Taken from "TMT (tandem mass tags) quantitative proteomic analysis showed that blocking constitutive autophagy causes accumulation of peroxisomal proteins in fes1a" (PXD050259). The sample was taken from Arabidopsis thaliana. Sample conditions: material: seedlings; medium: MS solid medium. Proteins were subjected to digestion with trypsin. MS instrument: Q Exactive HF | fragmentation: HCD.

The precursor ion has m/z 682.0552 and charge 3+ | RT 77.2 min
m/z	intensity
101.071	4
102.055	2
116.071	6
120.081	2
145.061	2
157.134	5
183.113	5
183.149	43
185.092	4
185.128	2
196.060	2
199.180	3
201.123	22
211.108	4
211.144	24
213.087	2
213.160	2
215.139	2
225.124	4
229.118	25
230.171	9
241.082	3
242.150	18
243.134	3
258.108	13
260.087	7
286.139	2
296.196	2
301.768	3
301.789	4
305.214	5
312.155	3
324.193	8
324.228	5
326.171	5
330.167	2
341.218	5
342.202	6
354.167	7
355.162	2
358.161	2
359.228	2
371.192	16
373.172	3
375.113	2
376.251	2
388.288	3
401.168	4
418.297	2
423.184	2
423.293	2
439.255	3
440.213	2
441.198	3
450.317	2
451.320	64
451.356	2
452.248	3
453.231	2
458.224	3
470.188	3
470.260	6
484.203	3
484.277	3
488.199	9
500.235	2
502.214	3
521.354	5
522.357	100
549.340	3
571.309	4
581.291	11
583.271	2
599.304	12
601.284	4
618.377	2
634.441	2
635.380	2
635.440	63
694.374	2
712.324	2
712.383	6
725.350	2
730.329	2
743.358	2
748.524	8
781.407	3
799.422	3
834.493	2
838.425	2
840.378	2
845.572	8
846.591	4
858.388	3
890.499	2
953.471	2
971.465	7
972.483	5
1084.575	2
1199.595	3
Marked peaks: 101.071: imm. Q, 102.055: a1, 145.061: int SG, 157.134: int IA-CO, 183.149: int PI-CO, 185.092: int DP-CO, 185.128: int IA, 201.123: a2, 211.108: b2-H2O, 211.144: int PI, 213.087: int DP, 213.160: int VL, 215.139: int EL-CO, 225.124: int EL-H2O, 229.118: b2, 242.150: int LQ, 243.134: int EL, 258.108: int QE, 260.087: int SGD, 286.139: int GDL, 305.214: whole tag, 312.155: int ELS-H2O, 324.193: b3-H2O, 324.228: int PII, 326.171: int LDP, 330.167: int ELS, 341.218: int VLQ, 342.202: b3, 371.192: int LQE, 373.172: int LSGD, 401.168: int GDLD, 423.293: y5²⁺, 439.255: int LDPI, 441.198: int DLDP, 451.320: y1, 452.248: b4-H2O, 453.231: b4-NH3, 458.224: int QELS, 470.260: b4, 484.277: int LQEL, 522.357: y2, 571.309: a5, 581.291: b5-H2O, 599.304: b5, 635.440: y3, 694.374: b6-H2O, 712.383: b6, 748.524: y4, 781.407: b7-H2O, 799.422: b7, 838.425: b8-H2O, 845.572: y5, 971.465: b9
Peptide call: EVLQELSGDLDPIIAK(tmtpro) (0.99)
Monoisotopic mass: 2043.1424 Da | Precursor mass error: +0.7 ppm | Explained intensity: 80% | Cleavages seen: 12 of 15 | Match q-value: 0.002 | Residues the ladder does not order: E1-V2, G8-D9, L10-D11